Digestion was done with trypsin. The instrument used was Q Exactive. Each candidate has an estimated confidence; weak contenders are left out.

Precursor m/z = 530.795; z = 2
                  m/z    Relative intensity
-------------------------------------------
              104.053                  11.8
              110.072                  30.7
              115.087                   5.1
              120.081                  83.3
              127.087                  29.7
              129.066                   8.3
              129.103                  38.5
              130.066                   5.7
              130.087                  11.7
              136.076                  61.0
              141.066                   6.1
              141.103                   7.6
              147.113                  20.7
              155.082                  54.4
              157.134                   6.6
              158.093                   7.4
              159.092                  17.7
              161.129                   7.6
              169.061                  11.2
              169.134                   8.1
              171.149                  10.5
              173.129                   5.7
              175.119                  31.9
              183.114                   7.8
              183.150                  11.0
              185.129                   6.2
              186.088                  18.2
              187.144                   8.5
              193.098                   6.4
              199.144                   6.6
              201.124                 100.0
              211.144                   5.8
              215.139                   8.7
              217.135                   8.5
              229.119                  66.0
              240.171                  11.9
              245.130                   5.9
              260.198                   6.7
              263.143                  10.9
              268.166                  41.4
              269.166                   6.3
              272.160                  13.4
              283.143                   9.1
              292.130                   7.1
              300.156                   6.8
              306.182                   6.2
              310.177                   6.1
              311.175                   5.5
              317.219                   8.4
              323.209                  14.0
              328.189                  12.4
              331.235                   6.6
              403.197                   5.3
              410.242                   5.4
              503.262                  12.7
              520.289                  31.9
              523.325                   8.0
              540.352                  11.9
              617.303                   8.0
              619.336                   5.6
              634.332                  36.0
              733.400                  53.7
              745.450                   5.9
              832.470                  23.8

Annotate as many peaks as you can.
120.081 (imm F), 158.093 (y1-NH3), 171.149 (int. VV-CO), 175.119 (y1), 199.144 (int. VV), 201.124 (a2), 217.135 (int. PF-CO), 229.119 (b2), 245.130 (int. PF), 310.177 (b3-H2O), 328.189 (b3), 410.242 (int. VVNP), 503.262 (y4-NH3), 520.289 (y4), 617.303 (y5-NH3), 634.332 (y5), 733.400 (y6), 832.470 (y7)

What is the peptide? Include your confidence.
DLVVNPFTR 0.99

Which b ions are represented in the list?
b2 and b3.

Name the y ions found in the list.
y1, y4, y5, y6 and y7.

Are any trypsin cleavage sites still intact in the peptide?
No missed cleavages.